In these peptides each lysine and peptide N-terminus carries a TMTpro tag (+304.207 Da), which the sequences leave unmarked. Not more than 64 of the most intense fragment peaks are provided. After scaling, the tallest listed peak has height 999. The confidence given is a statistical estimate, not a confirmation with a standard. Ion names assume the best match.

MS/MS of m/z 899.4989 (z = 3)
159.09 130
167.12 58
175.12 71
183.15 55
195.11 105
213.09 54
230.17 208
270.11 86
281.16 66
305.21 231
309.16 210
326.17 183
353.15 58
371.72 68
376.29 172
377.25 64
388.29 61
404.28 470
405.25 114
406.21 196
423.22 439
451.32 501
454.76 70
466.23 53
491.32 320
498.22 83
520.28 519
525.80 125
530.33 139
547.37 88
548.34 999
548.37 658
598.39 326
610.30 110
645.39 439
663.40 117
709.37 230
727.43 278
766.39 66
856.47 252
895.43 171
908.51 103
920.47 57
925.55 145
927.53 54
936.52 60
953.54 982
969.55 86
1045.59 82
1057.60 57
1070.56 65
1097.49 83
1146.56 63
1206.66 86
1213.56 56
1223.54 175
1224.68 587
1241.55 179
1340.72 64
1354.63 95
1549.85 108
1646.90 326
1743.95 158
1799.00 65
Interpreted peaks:
* 167.12 = internal-PP-CO
* 195.11 = internal-PP
* 213.09 = internal-DP
* 305.21 = tag ion
* 309.16 = internal-PPN
* 326.17 = internal-PID
* 376.29 = a1
* 404.28 = b1
* 405.25 = internal-PPPI
* 406.21 = internal-PPPN
* 423.22 = internal-PPID
* 451.32 = y1
* 491.32 = b2
* 520.28 = internal-PPPID
* 530.33 = b3-H2O
* 548.34 = b3
* 598.39 = y2
* 645.39 = b4
* 727.43 = y3
* 856.47 = y4
* 925.55 = a7
* 936.52 = b7-NH3
* 953.54 = b7
* 969.55 = y5
* 1206.66 = y8-H2O
* 1224.68 = y8
* 1549.85 = y11
* 1646.90 = y12
* 1743.95 = y13
Peptide call: VSGPPPNPPPIDPASLEEFK [secure, 99%]
Formula: C112[13C]14H196N24[15N]4O36
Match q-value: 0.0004
Species: Mus musculus
Neutral mass: 2695.475 Da
Order taken from the database: P5-N7, P10-D12, P13-S15

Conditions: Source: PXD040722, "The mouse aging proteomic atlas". Sampled organism(s): Mus musculus. The proteins were cleaved with trypsin. The measurements were made on Orbitrap Fusion Lumos.